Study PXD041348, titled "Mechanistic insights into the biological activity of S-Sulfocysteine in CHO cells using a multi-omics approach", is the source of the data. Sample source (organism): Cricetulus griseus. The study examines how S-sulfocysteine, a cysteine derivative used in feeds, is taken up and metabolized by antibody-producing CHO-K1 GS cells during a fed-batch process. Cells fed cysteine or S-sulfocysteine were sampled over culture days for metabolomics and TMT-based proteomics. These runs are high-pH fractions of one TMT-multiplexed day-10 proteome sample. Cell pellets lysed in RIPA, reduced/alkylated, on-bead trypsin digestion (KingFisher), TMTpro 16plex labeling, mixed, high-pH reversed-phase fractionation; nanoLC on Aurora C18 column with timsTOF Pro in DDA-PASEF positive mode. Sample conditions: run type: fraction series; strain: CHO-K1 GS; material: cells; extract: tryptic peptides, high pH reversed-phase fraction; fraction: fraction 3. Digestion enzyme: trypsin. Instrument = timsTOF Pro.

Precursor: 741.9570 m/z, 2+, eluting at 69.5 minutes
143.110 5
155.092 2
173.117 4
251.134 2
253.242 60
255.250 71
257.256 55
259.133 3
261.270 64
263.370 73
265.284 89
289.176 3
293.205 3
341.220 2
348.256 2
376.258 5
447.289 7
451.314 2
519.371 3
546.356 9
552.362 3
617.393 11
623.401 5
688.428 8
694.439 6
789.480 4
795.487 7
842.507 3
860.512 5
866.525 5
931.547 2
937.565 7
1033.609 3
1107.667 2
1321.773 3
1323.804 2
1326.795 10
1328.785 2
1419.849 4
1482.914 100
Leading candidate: [TMTpro]-AAVAATAATK[TMTpro] (highly likely)
Mods: a TMTpro tag on the N-terminus and a TMTpro tag on K10
Share of listed intensity explained: 29%
Backbone bonds with an ion: 9 of 9
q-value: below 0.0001
Organism: Cricetulus griseus
Annotation: 451.314 = y1, 552.362 = y2, 623.401 = y3, 694.439 = y4, 795.487 = y5, 866.525 = y6, 937.565 = y7, 1107.667 = y9, 376.258 = b1, 447.289 = b2, 546.356 = b3, 617.393 = b4, 688.428 = b5, 789.480 = b6, 860.512 = b7, 931.547 = b8, 842.507 = b7-H2O, 348.256 = a1, 1482.914 = precursor